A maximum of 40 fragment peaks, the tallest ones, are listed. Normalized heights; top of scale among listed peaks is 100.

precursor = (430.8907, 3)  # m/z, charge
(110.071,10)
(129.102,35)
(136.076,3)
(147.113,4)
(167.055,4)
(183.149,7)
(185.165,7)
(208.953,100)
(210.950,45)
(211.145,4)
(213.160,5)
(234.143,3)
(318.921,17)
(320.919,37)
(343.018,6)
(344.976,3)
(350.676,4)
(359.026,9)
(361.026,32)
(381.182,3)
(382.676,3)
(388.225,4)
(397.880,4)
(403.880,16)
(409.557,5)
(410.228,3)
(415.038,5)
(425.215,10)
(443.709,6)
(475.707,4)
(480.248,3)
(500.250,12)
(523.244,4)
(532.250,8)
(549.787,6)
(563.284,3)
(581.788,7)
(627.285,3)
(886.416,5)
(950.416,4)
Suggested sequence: KVIADHM(+15.99)VM(+15.99)SK - 99%
Mods: oxidation on M7 and oxidation on M9
Chemical formula: C54H95N15O17S2
Mass error: +2.4 ppm
Explained intensity: 32%
Bond coverage: 9 of 10
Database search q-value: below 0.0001
Precursor neutral mass: 1289.650 Da
Peak identities: y1-18 = 129.102; y9-64(2+) = 500.250; H immonium = 110.071; p-17(3+) = 425.215; y9(2+) = 532.250; y10(2+) = 581.788; y10-64(2+) = 549.787; y8-64(2+) = 443.709; y8-64 = 886.416; p-64(3+) = 409.557; y1 = 147.113; y6-64(2+) = 350.676; y8(2+) = 475.707; y9-18(2+) = 523.244; b2-17 = 211.145; y8 = 950.416; y6(2+) = 382.676; y5-64 = 563.284; y3 = 381.182; y5 = 627.285; y4 = 480.248; y2 = 234.143

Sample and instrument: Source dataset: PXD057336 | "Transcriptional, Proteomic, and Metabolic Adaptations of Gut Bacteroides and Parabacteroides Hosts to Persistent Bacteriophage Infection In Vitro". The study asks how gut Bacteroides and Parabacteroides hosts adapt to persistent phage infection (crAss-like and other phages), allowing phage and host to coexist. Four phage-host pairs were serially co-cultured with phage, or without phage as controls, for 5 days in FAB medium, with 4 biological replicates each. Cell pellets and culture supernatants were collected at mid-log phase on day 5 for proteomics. Digestion was done with trypsin. Fragment spectra were generated by HCD and measured on Orbitrap Exploris 480.